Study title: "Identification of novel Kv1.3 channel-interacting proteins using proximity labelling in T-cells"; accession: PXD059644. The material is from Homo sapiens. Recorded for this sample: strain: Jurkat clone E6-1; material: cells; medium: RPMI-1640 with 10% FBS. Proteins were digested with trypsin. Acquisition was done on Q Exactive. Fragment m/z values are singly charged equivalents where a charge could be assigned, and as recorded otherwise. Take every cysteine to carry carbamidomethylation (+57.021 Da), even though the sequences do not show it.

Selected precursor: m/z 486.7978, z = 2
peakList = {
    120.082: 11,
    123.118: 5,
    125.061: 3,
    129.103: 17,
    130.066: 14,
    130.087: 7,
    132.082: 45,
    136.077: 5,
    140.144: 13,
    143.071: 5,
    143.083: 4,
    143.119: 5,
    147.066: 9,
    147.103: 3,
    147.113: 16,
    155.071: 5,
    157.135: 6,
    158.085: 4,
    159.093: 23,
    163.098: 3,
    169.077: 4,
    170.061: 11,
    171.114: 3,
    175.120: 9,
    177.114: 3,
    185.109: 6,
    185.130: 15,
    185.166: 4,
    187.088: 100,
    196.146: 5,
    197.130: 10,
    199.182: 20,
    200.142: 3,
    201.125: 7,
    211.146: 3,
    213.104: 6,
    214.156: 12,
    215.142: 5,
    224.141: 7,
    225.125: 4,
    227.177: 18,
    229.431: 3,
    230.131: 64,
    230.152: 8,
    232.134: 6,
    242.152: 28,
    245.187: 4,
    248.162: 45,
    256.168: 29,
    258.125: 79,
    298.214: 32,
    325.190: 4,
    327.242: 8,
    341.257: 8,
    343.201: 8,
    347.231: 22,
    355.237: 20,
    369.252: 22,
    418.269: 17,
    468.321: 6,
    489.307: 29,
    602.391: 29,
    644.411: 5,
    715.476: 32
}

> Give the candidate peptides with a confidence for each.
AWLIAAVTK (prob. 0.99)

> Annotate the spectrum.
  147.11 y1
  248.16 y2
  347.23 y3
  418.27 y4
  489.31 y5
  602.39 y6
  715.48 y7
  258.13 b2
  129.10 y1-H2O
  130.09 y1-NH3
  230.15 y2-H2O
  201.13 y4-NH3 2+
  230.13 a2
  242.15 internal AAV
  256.17 internal IAA
  298.21 internal LIA
  343.20 internal AAVT
  355.24 internal IAAV
  369.25 internal LIAA
  159.09 immonium W

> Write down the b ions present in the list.
b2.